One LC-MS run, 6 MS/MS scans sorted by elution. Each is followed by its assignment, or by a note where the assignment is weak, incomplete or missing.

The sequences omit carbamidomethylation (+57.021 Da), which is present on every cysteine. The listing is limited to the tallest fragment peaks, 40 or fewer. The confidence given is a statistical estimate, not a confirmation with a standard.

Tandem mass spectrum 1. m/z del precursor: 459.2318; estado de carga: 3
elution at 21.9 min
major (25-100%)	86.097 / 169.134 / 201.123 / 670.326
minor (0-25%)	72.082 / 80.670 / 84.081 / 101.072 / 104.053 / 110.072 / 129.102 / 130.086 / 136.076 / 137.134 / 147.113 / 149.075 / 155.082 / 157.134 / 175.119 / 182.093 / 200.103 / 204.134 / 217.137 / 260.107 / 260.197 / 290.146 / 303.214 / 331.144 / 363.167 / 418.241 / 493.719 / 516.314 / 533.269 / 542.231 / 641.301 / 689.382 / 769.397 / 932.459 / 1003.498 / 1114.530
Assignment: no reliable match
Precursor neutral mass: 1374.674 Da

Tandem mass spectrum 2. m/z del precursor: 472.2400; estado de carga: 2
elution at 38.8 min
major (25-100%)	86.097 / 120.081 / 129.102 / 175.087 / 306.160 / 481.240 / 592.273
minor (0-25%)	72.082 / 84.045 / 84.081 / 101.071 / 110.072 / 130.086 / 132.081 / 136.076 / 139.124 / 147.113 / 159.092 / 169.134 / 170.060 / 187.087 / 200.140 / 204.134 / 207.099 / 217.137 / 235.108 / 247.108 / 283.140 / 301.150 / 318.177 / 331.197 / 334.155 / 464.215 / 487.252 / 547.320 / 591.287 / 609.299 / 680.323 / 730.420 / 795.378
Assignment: unassigned
Precursor neutral mass: 942.465 Da

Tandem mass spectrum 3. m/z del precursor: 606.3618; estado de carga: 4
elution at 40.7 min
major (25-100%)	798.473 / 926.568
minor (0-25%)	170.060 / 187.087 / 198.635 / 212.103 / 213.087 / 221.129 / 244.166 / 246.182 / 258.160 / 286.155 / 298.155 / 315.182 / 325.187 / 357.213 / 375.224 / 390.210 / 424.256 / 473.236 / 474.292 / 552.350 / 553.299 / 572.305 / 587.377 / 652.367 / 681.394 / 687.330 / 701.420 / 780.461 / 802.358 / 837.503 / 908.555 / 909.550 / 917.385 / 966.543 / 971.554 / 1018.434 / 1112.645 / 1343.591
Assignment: no peptide assigned
Precursor neutral mass: 2421.418 Da
Seems to contain ions of: VWKPNLVEVK (2+, m/z 606.36): 246.18: y2; 286.16: b2; 375.22: y3; 474.29: y4; 587.38: y5; 701.42: y6; 798.47: y7; 837.50: b7; 926.57: y8; 966.54: b8; 1112.65: y9

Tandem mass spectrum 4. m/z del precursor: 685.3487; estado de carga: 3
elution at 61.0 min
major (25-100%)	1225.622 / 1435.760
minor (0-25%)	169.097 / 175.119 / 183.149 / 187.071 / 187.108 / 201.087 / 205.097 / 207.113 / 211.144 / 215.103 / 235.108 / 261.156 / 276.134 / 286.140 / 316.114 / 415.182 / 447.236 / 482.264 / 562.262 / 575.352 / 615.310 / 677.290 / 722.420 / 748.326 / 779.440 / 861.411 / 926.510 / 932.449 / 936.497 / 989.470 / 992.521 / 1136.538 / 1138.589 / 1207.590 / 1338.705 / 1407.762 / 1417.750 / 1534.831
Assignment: none found
Precursor neutral mass: 2053.024 Da

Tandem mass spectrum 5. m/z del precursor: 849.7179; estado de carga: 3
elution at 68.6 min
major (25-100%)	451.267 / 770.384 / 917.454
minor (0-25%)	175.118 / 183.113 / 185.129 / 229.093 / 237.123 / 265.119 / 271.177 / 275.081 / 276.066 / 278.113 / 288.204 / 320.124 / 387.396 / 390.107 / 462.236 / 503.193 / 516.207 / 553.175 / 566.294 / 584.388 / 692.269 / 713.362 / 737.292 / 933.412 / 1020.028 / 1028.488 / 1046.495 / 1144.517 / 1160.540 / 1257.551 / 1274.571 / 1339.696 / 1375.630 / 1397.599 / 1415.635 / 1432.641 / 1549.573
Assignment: no reliable match
Precursor neutral mass: 2546.132 Da
Seems to contain ions of: IAYNCDITYGTNNEFGFDYLR (3+, m/z 849.38): 175.12: y1; 185.13: b2; 288.20: y2; 451.27: y3; 462.24: b4; 566.29: y4; 713.36: y5; 737.29: b6; 770.38: y6; 917.45: y7; 1046.50: y8; 1160.54: y9; 1375.63: y11; 1432.64: y12

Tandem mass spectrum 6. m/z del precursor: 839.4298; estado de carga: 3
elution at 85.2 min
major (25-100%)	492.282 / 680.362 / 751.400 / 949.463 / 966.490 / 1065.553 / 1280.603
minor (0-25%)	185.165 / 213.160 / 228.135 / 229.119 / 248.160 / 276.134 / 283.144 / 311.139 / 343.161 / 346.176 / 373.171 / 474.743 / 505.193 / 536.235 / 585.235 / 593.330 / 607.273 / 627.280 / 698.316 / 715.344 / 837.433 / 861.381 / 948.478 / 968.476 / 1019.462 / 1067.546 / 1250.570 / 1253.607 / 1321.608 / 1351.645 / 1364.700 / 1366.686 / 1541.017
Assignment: unidentified
Precursor neutral mass: 2515.268 Da

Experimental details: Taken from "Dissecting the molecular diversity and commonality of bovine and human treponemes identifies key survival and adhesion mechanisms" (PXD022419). The sample: organism: Treponema phagedenis; material: cell pellet. The proteins had been digested by trypsin. MS used: Q Exactive.